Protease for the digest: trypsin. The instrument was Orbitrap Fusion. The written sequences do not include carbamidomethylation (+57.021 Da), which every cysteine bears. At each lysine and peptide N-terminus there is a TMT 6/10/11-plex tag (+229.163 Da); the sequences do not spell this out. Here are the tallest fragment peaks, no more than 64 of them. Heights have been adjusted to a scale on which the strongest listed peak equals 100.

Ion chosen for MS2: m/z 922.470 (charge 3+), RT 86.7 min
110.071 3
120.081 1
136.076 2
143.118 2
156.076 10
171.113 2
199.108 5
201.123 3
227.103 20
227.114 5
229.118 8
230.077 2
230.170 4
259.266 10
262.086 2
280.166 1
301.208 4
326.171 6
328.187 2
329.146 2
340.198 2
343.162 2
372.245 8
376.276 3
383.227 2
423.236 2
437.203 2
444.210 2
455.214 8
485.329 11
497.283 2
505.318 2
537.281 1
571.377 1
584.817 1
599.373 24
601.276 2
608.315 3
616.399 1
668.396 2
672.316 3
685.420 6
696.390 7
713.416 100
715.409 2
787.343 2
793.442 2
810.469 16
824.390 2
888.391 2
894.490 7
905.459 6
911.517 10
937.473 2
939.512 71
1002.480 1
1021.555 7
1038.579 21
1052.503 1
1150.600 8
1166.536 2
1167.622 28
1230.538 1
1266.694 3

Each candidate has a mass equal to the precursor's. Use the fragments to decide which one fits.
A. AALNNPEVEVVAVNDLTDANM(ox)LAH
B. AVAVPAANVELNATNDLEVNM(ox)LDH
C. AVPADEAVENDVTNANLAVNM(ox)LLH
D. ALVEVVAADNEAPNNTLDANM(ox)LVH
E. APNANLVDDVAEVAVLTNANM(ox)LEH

A. Matched b and y fragment ions: 18 for A, 2 for B, 2 for C, 2 for D and 3 for E.

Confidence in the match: 99%
Fragment ions: 713.416 -> b5, 939.512 -> b7, 1167.622 -> b9, 599.373 -> b4, 1038.579 -> b8, 227.103 -> internal PE, 810.469 -> b6, 485.329 -> b3, 911.517 -> a7, 156.076 -> y1, 455.214 -> internal PEVE, 229.118 -> internal EV, 372.245 -> b2, 1150.600 -> b9-NH3, 1021.555 -> b8-NH3, 696.390 -> b5-NH3, 685.420 -> a5, 326.171 -> internal PEV, 227.114 -> y2, 199.108 -> internal PE-CO, 230.170 -> cleaved tag, 301.208 -> b1, 110.071 -> immonium H, 608.315 -> y6-CH4SO, 201.123 -> internal EV-CO, 672.316 -> y6, 1266.694 -> b10, 340.198 -> y3, 423.236 -> y4-CH4SO, 171.113 -> internal VA, 143.118 -> internal VA-CO, 262.086 -> internal NM(ox), 343.162 -> internal NDL, 329.146 -> internal VND, 328.187 -> internal VEV, 444.210 -> internal NDLT, 601.276 -> y5, 787.343 -> y7, 793.442 -> b6-NH3, 230.077 -> internal ND, 824.390 -> y8-CH4SO, 888.391 -> y8, 937.473 -> y9-CH4SO, 1230.538 -> y11, 1052.503 -> y10-CH4SO, 537.281 -> y5-CH4SO, 571.377 -> a4